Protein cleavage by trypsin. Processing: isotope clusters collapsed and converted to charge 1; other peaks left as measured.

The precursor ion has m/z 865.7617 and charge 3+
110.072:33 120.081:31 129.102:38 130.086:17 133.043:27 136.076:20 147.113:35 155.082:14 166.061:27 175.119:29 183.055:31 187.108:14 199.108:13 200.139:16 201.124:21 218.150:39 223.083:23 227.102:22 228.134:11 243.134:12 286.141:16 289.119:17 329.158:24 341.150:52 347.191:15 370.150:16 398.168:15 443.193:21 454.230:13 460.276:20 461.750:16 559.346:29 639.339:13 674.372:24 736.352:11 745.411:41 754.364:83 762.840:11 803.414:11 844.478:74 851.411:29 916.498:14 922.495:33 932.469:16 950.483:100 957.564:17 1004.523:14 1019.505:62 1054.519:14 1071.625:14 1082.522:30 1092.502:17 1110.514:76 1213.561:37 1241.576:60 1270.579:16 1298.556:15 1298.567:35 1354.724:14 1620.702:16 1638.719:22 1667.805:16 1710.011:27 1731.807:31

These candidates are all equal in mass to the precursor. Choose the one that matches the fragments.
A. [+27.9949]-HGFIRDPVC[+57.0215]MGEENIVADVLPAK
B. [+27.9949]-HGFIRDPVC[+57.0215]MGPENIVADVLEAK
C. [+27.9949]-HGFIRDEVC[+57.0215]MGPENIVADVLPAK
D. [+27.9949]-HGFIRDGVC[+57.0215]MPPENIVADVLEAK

B

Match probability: 90%
Fragment assignments:
110.072	Imm-H
120.081	Imm-F
129.102	y1-18
130.086	y1-17
133.043	Imm-C(cam)
147.113	y1
155.082	int GP
166.061	b1
199.108	int PE-28
200.139	y2-18
201.124	y2-17
218.150	y2
223.083	b2
227.102	int PE
228.134	int NI
243.134	int LE
286.141	int VAD
347.191	y3
370.150	b3
398.168	int GPEN
454.230	int PENI
460.276	y4
559.346	y5
639.339	b5
674.372	y6
736.352	b6-18
745.411	y7
754.364	b6
762.840	b13^2
844.478	y8
851.411	b7
922.495	a8
932.469	b8-18
950.483	b8
957.564	y9
1082.522	a9
1092.502	b9-18
1110.514	b9
1270.579	a11
1298.567	b11
1354.724	y13
1620.702	b14-18
1638.719	b14